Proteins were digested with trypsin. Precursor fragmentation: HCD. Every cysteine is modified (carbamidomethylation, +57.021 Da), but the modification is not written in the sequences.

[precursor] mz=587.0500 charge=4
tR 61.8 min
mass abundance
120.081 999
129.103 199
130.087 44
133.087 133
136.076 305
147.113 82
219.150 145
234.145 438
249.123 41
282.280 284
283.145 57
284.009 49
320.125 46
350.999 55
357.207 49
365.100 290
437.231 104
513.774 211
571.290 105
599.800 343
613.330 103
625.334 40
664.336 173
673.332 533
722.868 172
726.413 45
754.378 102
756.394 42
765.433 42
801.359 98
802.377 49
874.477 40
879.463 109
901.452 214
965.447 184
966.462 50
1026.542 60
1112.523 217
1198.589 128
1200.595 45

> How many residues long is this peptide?
19 residues in total.

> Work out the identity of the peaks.
120.08 [immonium F], 129.10 [y1-H2O], 130.09 [y1-NH3], 136.08 [immonium Y], 147.11 [y1], 234.15 [y2], 249.12 [a2], 320.13 [int FGD], 513.77 [y8^2], 571.29 [y9^2], 599.80 [y10^2], 664.34 [y11-H2O^2], 673.33 [y11^2], 722.87 [y12^2], 754.38 [b6], 765.43 [y6], 879.46 [y7], 901.45 [b7], 1026.54 [y8], 1198.59 [y10]

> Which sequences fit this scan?
* FEKVSYFVFGDFNFRLDSK, probability 0.90

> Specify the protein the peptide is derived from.
Inositol polyphosphate-5-phosphatase A (INPP5A, Q14642), residues 222 to 240.

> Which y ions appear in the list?
y1, y2, y6, y7, y8, y9, y10, y11 and y12.

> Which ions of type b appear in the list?
b6 and b7.